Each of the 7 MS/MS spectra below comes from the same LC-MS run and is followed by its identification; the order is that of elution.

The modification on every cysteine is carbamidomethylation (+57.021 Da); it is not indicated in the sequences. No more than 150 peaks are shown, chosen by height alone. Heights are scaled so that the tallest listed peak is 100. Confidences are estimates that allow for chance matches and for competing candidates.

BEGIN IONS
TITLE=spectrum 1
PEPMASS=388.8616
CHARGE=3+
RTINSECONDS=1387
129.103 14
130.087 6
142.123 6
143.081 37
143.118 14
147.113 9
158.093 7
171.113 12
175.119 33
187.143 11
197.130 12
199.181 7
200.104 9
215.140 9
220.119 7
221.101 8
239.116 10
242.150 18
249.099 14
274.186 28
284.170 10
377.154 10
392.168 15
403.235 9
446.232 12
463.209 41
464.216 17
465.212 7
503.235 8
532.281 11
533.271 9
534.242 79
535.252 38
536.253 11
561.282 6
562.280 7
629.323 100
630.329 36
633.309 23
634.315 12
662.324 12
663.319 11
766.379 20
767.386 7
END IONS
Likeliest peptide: AAQQHPEEVR - secure
PTMs: none
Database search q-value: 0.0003
Order not fixed by the main ion series: none
Matched peaks:
143.081,b2
158.093,y1-NH3
175.119,y1
274.186,y2
403.235,y3
503.235,y8-NH3++
629.323,y5
630.329,y5 isotope
633.309,b6
634.315,b6 isotope
766.379,y6
767.386,y6 isotope

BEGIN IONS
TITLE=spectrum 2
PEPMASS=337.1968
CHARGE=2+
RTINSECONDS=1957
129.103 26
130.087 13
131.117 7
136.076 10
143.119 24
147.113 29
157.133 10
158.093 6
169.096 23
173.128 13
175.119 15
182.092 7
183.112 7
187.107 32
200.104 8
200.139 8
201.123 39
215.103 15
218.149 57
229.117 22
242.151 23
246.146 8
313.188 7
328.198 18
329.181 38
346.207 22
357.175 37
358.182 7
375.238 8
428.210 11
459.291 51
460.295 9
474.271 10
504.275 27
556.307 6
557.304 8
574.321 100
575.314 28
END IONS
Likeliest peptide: VDLAGAK - probable
PTMs: none
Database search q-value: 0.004
Order not fixed by the main ion series: A4-G5
Matched peaks:
129.103,y1-H2O
130.087,y1-NH3
147.113,y1
187.107,a2
200.104,AGA internal
200.139,y2-H2O
201.123,y2-NH3
215.103,b2
218.149,y2
229.117,DL internal
242.151,LAG internal
313.188,LAGA internal
328.198,y4-H2O
329.181,y4-NH3
346.207,y4
357.175,DLAG internal
459.291,y5
460.295,y5 isotope
556.307,y6-H2O
574.321,y6

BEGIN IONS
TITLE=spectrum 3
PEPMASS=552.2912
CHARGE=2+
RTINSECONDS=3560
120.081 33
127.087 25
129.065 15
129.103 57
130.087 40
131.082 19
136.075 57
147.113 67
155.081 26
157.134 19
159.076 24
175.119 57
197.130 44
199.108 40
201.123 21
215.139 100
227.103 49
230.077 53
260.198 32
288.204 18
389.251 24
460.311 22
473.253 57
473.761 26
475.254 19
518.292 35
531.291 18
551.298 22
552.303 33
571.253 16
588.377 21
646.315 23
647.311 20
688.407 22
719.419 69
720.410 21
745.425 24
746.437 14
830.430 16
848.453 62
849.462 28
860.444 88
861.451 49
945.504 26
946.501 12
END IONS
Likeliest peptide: TGPEMQTVLK - secure
PTMs: none
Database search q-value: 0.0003
Order not fixed by the main ion series: T1-G2, T7-V8
Matched peaks:
129.103,y1-H2O
130.087,y1-NH3
131.082,a2
147.113,y1
159.076,b2
260.198,y2
460.311,y4
473.253,y8++
588.377,y5
719.419,y6
830.430,y7-H2O
848.453,y7
849.462,y7 isotope
945.504,y8
946.501,y8 isotope

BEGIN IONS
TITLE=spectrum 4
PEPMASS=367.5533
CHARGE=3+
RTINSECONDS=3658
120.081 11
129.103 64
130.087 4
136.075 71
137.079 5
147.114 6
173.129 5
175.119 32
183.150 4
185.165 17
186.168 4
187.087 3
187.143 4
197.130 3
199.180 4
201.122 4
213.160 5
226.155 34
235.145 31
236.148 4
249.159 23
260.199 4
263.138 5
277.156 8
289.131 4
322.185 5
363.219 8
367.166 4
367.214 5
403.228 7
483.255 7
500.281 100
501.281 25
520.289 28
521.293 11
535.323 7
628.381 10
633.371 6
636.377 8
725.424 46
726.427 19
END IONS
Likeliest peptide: IYVPKPLDR - secure
PTMs: none
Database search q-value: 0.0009
Order not fixed by the main ion series: I1-Y2, L7-D8
Matched peaks:
136.075,immonium Y
137.079,immonium Y isotope
175.119,y1
197.130,VP internal
226.155,PK internal
235.145,YV-CO internal
236.148,YV-CO internal isotope
249.159,a2
263.138,YV internal
277.156,b2
363.219,y6++
403.228,y3
483.255,y4-NH3
500.281,y4
501.281,y4 isotope
628.381,y5
725.424,y6
726.427,y6 isotope

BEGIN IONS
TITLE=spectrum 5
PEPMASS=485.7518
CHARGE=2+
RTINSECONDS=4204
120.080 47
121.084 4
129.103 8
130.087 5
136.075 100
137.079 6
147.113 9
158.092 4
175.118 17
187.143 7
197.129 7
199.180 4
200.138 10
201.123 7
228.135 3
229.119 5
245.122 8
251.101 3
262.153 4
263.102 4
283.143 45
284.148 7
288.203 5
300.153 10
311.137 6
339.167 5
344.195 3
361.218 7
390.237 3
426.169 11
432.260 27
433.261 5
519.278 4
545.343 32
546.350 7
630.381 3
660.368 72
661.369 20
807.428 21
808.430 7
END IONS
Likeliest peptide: YFDIAVSR - secure
PTMs: none
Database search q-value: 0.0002
Order not fixed by the main ion series: none
Matched peaks:
120.080,immonium F
121.084,immonium F isotope
136.075,immonium Y
137.079,immonium Y isotope
158.092,y1-NH3
175.118,y1
201.123,DI-CO internal
229.119,DI internal
245.122,y2-NH3
262.153,y2
263.102,FD internal
283.143,a2
284.148,a2 isotope
300.153,DIA internal
311.137,b2
344.195,y3-NH3
361.218,y3
426.169,b3
432.260,y4
433.261,y4 isotope
545.343,y5
546.350,y5 isotope
660.368,y6
661.369,y6 isotope
807.428,y7
808.430,y7 isotope

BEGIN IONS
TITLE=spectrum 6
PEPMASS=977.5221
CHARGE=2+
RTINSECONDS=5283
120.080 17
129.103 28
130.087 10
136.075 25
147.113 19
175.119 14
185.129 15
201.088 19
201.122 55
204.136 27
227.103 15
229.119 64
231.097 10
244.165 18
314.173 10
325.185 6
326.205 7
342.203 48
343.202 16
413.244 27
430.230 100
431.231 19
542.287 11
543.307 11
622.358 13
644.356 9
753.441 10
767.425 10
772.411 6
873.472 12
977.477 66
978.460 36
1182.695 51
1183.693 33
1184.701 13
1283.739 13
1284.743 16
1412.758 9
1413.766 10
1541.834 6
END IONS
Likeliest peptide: DIIAEETPVLTQTLPEGK - secure
PTMs: none
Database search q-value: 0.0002
Order not fixed by the main ion series: D1-I2, P8-L10, P15-E16
Matched peaks:
129.103,y1-H2O
130.087,y1-NH3
147.113,y1
185.129,IA internal
201.088,AE internal
201.122,a2
204.136,y2
227.103,PE internal
229.119,b2
231.097,ET internal
314.173,IAE internal
342.203,b3
343.202,LTQ internal
413.244,b4
430.230,y4
431.231,y4 isotope
542.287,b5
543.307,y5
644.356,y6
772.411,y7
873.472,y8
1182.695,y11
1183.693,y11 isotope
1184.701,y11 2nd isotope
1283.739,y12
1284.743,y12 isotope
1412.758,y13
1413.766,y13 isotope
1541.834,y14

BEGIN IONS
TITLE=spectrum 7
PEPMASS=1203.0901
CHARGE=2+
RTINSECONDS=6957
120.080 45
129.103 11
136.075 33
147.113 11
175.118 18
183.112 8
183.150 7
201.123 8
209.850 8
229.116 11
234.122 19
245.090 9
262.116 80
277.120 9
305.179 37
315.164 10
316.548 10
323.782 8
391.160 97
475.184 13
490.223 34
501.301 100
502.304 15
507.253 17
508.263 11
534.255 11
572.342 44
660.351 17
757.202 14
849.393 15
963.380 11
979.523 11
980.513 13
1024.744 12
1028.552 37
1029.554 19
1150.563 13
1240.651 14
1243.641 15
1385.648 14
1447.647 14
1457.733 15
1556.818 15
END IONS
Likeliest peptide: NFEVMDLVDVNTPDLMAPVSAK - secure
PTMs: none
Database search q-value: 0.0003
Order not fixed by the main ion series: N1-F2, M5-L7, D9-V10, N11-T12, P13-M16, P18-V19, S20-A21
Matched peaks:
120.080,immonium F
129.103,y1-H2O
147.113,y1
201.123,y2-NH3
229.116,EV internal
234.122,a2
245.090,b2-NH3
262.116,b2
277.120,FE internal
305.179,y3
391.160,b3
475.184,EVMD internal
490.223,b4
501.301,y5
502.304,y5 isotope
572.342,y6
849.393,b7
1028.552,y10
1029.554,y10 isotope
1243.641,y12
1457.733,y14
1556.818,y15

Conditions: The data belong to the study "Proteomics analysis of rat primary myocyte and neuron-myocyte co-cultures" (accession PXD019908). Taxonomy: Rattus norvegicus. The study asks how sympathetic neurons affect cardiomyocyte network dynamics and conduction, using neonatal rat cardiomyocyte monocultures and sympathetic stellate neuron–cardiomyocyte co-cultures. Label-free proteomics compared co-cultures with myocyte monocultures. Only the co-culture runs are in this set. Recorded for this sample: material: neonatal cardiomyocyte and sympathetic neuron co-culture cells; treatment: co-culture with sympathetic stellate neurons. Protein cleavage by trypsin. Instrument | Q Exactive.